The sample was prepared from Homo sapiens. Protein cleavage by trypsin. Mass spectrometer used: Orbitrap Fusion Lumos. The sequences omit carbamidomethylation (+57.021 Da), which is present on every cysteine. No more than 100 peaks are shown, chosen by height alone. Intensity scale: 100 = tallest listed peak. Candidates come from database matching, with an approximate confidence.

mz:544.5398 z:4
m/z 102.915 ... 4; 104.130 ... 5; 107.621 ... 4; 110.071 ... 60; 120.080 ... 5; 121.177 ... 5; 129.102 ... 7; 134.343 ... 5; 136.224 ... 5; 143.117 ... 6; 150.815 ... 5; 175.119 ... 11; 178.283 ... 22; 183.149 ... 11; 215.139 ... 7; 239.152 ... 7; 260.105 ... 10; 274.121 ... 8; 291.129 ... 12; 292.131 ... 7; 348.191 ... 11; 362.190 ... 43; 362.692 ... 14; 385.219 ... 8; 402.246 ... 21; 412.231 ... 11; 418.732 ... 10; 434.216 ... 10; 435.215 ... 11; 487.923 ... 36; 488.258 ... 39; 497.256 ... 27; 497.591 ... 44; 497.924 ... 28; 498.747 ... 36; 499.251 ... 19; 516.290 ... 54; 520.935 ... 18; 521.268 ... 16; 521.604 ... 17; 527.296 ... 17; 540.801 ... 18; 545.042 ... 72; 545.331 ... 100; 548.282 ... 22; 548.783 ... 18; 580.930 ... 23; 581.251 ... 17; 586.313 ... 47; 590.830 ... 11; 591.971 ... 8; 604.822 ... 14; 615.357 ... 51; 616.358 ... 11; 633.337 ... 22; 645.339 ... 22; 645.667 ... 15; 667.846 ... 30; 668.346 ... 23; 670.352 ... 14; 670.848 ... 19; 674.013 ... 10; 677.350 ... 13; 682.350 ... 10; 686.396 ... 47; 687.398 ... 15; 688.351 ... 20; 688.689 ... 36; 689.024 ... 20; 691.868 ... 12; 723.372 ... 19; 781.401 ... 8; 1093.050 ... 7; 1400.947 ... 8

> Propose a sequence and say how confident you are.
RINMAHLCVIGSHAVNGVAR
Confidence: 0.99

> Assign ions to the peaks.
ion	m/z
y1	175.119
y4	402.246
y5	516.290
y6	615.357
y7	686.396
y8^2	412.231
y11^2	540.801
y13^2	670.352
b5	586.313
b6	723.372
b6^2	362.190
b7^2	418.732
b8^2	498.747
b9^2	548.282
b10^2	604.822
b11^2	633.337
b13^3	497.256
b14^3	520.935
b16^3	591.971
y4-17	385.219
b12-18^2	667.846
int. CV	260.105
int. LC	274.121
imm(H)	110.071
b6^2 M+1	362.692
b13^3 M+1	497.591
b13^3 M+2	497.924
b8^2 M+1	499.251
b14^3 M+1	521.268
b14^3 M+2	521.604
b9^2 M+1	548.783
y6 M+1	616.358
b12-18^2 M+1	668.346
y13^2 M+1	670.848
y7 M+1	687.398

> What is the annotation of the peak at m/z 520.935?
Identity of m/z 520.935: b14^3 - the first 14 residues (RINMAHLCVIGSHA), charge 3+.

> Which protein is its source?
Glycogen phosphorylase, brain form (PYGB, P11216), residues 439 to 458.